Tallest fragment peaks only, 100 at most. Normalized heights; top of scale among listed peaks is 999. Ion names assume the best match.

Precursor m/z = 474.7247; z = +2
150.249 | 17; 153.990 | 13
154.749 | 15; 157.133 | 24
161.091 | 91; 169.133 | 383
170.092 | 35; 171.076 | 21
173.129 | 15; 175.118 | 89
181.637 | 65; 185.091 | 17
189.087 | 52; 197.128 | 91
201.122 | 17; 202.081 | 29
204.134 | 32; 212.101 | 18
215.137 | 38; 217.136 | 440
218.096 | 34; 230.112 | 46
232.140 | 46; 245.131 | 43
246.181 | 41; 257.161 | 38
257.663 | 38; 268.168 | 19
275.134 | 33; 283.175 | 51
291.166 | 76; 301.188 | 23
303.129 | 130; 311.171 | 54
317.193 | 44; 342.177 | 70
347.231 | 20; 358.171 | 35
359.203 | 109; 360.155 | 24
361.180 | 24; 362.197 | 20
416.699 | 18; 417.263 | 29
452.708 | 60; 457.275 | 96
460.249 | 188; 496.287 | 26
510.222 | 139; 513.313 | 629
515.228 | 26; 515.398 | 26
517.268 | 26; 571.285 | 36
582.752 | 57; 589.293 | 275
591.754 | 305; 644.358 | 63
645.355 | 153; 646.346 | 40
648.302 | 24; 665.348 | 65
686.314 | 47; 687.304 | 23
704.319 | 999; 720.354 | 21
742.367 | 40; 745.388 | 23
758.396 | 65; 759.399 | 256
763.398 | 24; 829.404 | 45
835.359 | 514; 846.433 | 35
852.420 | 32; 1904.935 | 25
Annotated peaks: y1 = 175.118, int PS = 185.091, a2 = 217.136, b2 = 245.131, y3-NH3 = 342.177, y3 = 359.203, b3 = 360.155, y4 = 460.249, y5-H2O = 571.285, y5 = 589.293, y6-H2O = 686.314, b6 = 687.304, y6 = 704.319, y7 = 835.359
First choice: IMDETPSR, 0.99
Modified residues: none; Elemental formula: C38H65N11O15S; Calculated monoisotopic mass: 947.4382 Da; Bond coverage: 7 of 7; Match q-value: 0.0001; Species: Saccharomyces cerevisiae

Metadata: Material from Saccharomyces cerevisiae was analysed. For digestion, trypsin was used. Instrument = Orbitrap Eclipse; fragmentation = HCD.